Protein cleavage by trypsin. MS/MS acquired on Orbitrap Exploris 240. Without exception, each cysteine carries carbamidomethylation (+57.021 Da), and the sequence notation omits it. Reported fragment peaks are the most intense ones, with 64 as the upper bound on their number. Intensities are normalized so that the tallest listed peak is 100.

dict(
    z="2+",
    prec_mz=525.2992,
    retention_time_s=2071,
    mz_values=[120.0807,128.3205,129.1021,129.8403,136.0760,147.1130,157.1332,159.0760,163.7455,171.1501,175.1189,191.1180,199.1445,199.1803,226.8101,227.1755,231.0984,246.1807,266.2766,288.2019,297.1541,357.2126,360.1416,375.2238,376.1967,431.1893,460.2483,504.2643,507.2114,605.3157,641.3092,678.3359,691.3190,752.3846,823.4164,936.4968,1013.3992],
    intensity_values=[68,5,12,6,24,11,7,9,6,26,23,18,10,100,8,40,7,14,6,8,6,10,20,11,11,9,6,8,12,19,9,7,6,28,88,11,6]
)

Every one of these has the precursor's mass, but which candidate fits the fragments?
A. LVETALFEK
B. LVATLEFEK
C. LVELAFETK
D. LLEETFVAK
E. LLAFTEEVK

The answer is E.

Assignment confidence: high
Ion assignments: 120.0807 imm F | 129.1021 y1-H2O | 147.1130 y1 | 199.1803 a2 | 227.1755 b2 | 231.0984 int. TE | 246.1807 y2 | 357.2126 y3-H2O | 360.1416 int. TEE | 375.2238 y3 | 460.2483 y8-NH3^2 | 504.2643 y4 | 507.2114 int. FTEE | 605.3157 y5 | 752.3846 y6 | 823.4164 y7 | 936.4968 y8